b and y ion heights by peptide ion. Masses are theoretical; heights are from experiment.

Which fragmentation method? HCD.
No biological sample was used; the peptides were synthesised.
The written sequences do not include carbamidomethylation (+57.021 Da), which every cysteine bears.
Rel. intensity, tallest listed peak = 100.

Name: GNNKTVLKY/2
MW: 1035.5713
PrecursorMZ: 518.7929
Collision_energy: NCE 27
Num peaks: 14
172.072 11 b2
182.081 100 y1
310.176 36 y2
414.210 8 b4
423.260 12 y3
428.256 9 b8++
433.261 10 y7++
515.257 5 b5
522.329 4 y4
614.326 18 b6
623.376 21 y5
727.410 75 b7
751.471 7 y6
865.514 8 y7

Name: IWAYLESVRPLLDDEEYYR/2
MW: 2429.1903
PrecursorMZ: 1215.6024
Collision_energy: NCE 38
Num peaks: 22
175.119 68 y1
300.171 77 b2
338.182 13 y2
371.208 74 b3
501.246 47 y3
534.271 20 b4
630.288 38 y4
647.355 8 b5
734.857 2 y11++
759.331 100 y5
776.398 7 b6
784.391 4 y12++
827.907 36 y13++
874.358 84 y6
989.385 13 y7
1066.021 4 y17++
1102.469 12 y8
1118.599 17 b9
1159.060 4 y18++
1312.606 53 y10
1556.847 22 b13
1671.874 13 b14

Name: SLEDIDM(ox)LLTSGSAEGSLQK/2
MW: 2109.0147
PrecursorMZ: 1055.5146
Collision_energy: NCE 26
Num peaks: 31
147.113 6 y1
201.123 9 b2
275.171 8 y2
330.166 4 b3
388.255 9 y3
445.193 23 b4
475.287 6 y4
532.309 27 y5
558.277 12 b5
661.352 15 y6
673.304 11 b6
732.389 15 y7
819.421 15 y8
820.339 14 b7
833.422 2 y16++
876.442 52 y9
890.935 4 y17++
933.423 28 b8
955.457 9 y18++
963.474 64 y10
1046.507 64 b9
1064.522 100 y11
1147.555 14 b10
1177.606 53 y12
1234.587 3 b11
1290.690 18 y13
1378.641 2 b13
1437.725 8 y14
1449.678 1 b14
1552.752 18 y15
1578.720 3 b15

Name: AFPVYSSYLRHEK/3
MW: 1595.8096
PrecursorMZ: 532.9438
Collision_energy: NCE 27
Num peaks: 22
147.113 2 y1
207.111 1 y3++
219.113 11 b2
276.155 1 y2
316.166 1 b3
413.214 1 y3
415.234 1 b4
466.751 1 y7++
510.267 3 y8++
569.315 1 y4
578.297 1 b5
591.799 33 y9++
592.809 4 b10++
641.333 12 y10++
682.399 1 y5
689.859 100 y11++
763.394 1 y12++
845.463 1 y6
932.495 1 y7
1019.527 2 y8
1182.590 2 y9
1184.610 1 b10

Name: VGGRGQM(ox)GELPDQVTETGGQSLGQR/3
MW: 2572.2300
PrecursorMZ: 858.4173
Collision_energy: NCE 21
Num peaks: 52
175.119 9 y1
303.178 4 y2
360.199 36 y3
370.220 1 b4
444.703 9 b9++
452.236 6 y9++
473.283 11 y4
501.245 21 b10++
516.757 3 y10++
549.772 4 b11++
555.300 3 b6
560.315 23 y5
567.281 15 y11++
607.285 11 b12++
616.815 5 y12++
671.314 56 b13++
680.844 7 y13++
688.374 8 y6
702.335 5 b7
720.849 100 b14++
745.395 29 y7
759.357 2 b8
771.372 38 b15++
786.884 83 y15++
802.417 69 y8
835.894 41 b16++
843.426 20 y16++
886.418 39 b17++
888.399 19 b9
903.464 63 y9
914.928 14 b18++
936.458 1 y18++
943.439 5 b19++
1001.483 63 b10
1007.468 11 b20++
1009.976 1 y19++
1032.507 26 y10
1050.984 5 b21++
1098.536 7 b11
1107.526 8 b22++
1133.555 64 y11
1136.037 2 b23++
1200.066 3 b24++
1213.563 6 b12
1232.623 12 y12
1341.622 3 b13
1360.682 3 y13
1440.690 7 b14
1475.708 2 y14
1541.738 1 b15
1572.761 8 y15
1670.780 1 b16

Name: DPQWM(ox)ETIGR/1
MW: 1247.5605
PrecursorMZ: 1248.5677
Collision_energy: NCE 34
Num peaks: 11
175.119 14 y1
232.140 5 y2
341.146 10 b3
345.224 8 y3
446.272 25 y4
527.225 11 b4
575.315 7 y5
674.260 5 b5
904.351 2 b7
1017.435 3 b8
1133.541 100 y9

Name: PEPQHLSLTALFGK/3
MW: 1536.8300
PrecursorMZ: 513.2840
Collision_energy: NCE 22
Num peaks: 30
147.113 1 y1
204.134 3 y2
227.103 46 b2
295.140 16 b5++
318.689 1 y6++
351.203 3 y3
351.682 32 b6++
375.231 1 y7++
395.198 11 b7++
451.740 6 b8++
464.287 2 y4
475.289 5 y9++
502.264 4 b9++
535.324 4 y5
537.783 6 b10++
543.819 4 y10++
589.273 9 b5
594.325 2 b11++
607.848 1 y11++
636.372 8 y6
656.375 100 y12++
667.859 1 b12++
696.370 1 b13++
702.357 1 b6
720.896 5 y13++
749.456 5 y7
789.389 1 b7
836.488 18 y8
949.572 2 y9
1086.631 1 y10

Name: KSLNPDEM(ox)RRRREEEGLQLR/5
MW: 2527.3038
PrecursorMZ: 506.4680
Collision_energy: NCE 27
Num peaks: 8
175.119 87 y1
288.203 34 y2
416.262 38 y3
481.271 70 y11+++
565.302 27 y9++
625.331 40 y14+++
655.341 100 b6
784.384 28 b7

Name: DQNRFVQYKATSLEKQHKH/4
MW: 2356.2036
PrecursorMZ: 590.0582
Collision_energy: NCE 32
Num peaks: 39
156.077 100 y1
244.093 6 b2
257.622 2 b4++
284.172 7 y2
331.156 2 b5++
339.196 6 y5++
380.690 2 b6++
403.717 1 y6++
421.231 9 y3
436.246 1 y11+++
444.720 2 b7++
460.259 3 y7++
490.600 2 y12+++
503.775 2 y8++
514.237 6 b4
526.251 3 b8++
549.289 5 y4
554.299 5 y9++
589.817 33 y10++
625.817 8 b10++
646.334 2 b16+++
653.865 10 y11++
661.305 10 b5
676.341 3 b11++
677.384 6 y5
692.020 5 b17+++
705.380 4 y17+++
734.719 35 b18+++
735.397 36 y12++
760.374 17 b6
799.426 4 y13++
806.427 4 y6
840.921 3 b14++
888.432 15 b7
904.968 3 b15++
968.997 2 b16++
1006.543 2 y8
1051.496 11 b8
1178.628 2 y10

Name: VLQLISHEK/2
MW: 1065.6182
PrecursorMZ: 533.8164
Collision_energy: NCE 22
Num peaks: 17
147.113 9 y1
213.160 47 b2
276.155 11 y2
341.218 50 b3
413.214 8 y3
427.740 89 y7++
454.302 25 b4
484.282 69 y8++
500.246 43 y4
567.386 11 b5
613.330 42 y5
654.419 2 b6
726.414 70 y6
791.477 6 b7
854.473 100 y7
920.520 9 b8
967.557 8 y8

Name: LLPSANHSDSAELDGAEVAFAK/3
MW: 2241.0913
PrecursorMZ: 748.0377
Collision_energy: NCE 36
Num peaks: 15
147.113 51 y1
183.113 9 y3++
218.150 63 y2
227.175 46 b2
365.218 81 y3
436.255 95 y4
535.324 47 y5
664.366 39 y6
735.404 15 y7
792.425 100 y8
907.452 96 y9
1008.469 15 y20++
1020.536 26 y10
1149.579 12 y11
1307.648 12 y13

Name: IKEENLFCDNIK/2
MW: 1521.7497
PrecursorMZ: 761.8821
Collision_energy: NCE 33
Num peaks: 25
147.113 32 y1
242.186 47 b2
260.197 14 y2
371.229 35 b3
374.240 36 y3
455.229 1 y7++
489.267 24 y4
500.271 11 b4
575.266 2 b9++
614.314 15 b5
649.297 56 y5
688.829 3 b11++
705.340 96 y11++
727.398 13 b6
796.366 79 y6
874.467 8 b7
909.450 29 y7
1023.493 41 y8
1034.498 3 b8
1149.525 8 b9
1152.535 42 y9
1263.567 31 b10
1281.578 100 y10
1376.651 3 b11
1409.673 5 y11